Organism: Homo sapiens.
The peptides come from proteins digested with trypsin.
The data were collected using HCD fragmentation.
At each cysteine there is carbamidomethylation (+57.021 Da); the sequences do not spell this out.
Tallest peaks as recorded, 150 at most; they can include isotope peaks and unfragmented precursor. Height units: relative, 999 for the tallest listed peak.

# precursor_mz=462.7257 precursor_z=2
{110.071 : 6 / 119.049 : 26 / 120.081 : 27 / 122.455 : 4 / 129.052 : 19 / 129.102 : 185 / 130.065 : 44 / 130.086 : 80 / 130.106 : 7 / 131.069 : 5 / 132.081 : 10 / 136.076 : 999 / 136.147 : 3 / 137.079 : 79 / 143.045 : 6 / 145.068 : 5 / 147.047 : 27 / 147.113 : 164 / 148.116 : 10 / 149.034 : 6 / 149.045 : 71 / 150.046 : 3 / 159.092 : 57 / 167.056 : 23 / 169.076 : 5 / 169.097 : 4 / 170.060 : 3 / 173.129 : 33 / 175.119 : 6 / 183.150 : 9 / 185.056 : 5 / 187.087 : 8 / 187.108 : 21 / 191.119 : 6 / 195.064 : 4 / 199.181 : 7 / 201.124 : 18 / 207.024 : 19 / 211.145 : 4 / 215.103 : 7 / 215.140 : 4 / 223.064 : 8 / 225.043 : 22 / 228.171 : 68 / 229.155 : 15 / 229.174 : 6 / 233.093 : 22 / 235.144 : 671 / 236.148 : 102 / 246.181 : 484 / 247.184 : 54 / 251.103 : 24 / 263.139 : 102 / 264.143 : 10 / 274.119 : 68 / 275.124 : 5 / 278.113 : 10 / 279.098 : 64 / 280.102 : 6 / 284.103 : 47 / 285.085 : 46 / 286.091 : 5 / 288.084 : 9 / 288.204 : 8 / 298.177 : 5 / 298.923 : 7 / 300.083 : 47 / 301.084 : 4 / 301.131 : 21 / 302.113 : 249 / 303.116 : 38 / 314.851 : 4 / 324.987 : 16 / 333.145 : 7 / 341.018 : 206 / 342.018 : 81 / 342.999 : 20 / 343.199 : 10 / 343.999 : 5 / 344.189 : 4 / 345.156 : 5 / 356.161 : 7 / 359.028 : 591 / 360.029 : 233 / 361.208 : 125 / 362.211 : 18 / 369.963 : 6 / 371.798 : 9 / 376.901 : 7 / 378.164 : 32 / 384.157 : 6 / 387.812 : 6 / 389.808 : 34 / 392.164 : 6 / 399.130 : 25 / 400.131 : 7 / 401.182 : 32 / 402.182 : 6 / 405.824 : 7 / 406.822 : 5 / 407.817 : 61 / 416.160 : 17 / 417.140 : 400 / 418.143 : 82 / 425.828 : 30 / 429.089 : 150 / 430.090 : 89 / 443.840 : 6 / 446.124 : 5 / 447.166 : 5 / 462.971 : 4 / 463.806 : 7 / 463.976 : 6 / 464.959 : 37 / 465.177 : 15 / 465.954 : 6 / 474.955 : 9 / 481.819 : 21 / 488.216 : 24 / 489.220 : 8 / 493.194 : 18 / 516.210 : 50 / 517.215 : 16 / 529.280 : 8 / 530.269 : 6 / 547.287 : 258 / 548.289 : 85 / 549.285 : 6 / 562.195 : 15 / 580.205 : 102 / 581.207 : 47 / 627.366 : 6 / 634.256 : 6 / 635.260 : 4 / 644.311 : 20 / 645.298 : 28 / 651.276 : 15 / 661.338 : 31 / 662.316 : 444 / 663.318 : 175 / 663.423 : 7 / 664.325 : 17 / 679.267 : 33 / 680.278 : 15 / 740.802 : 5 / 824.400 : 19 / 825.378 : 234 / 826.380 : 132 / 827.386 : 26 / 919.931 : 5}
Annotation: 147.113: y1 +K | 246.181: y2 +V | 361.208: y3 +D | 547.287: y4 +W | 662.316: y5 +N[Deamidated] | 825.378: y6 +Y | 263.139: b2 +VY | 378.164: b3 +N[Deamidated] | 679.267: b5 +WD | 129.102: y1-H2O | 130.086: y1-NH3 | 228.171: y2-H2O | 229.155: y2-NH3 | 343.199: y3-H2O | 529.280: y4-H2O | 235.144: a2 | 651.276: a5 | 187.108: int DV-CO | 215.103: int DV | 251.103: int YN[Deamidated]-CO | 274.119: int N[Deamidated]W-CO | 279.098: int YN[Deamidated] | 302.113: int N[Deamidated]W | 401.182: int WDV | 417.140: int N[Deamidated]WD | 465.177: int YN[Deamidated]W | 516.210: int N[Deamidated]WDV | 580.205: int YN[Deamidated]WD | 136.076: Imm-Y | 159.092: Imm-W | 130.106: y1-H2O M+1 | 137.079: Imm-Y M+1 | 148.116: y1 M+1 | 229.174: y2-H2O M+1 | 236.148: a2 M+1 | 247.184: y2 M+1 | 264.143: b2 M+1 | 275.124: int N[Deamidated]W-CO M+1 | 280.102: int YN[Deamidated] M+1 | 303.116: int N[Deamidated]W M+1 | 362.211: y3 M+1 | 402.182: int WDV M+1 | 418.143: int N[Deamidated]WD M+1 | 517.215: int N[Deamidated]WDV M+1 | 548.289: y4 M+1 | 581.207: int YN[Deamidated]WD M+1 | 663.318: y5 M+1 | 664.325: y5 M+2 | 826.380: y6 M+1 | 827.386: y6 M+2
Sequences that fit:
  VYN[Deamidated]WDVK - very high
Modified residues: deamidation on N3
Elemental formula: C44H61N9O13
Calculated mass: 923.4389 Da
Precursor error: -2.2 ppm
Explained intensity: 69%
Bonds covered: 6 of 6
From protein: Prefoldin subunit 3 (VBP1, P61758)
Location: 179-185
Organism: Homo sapiens
Measured neutral mass: 923.437 Da
Order not fixed by the main ion series: none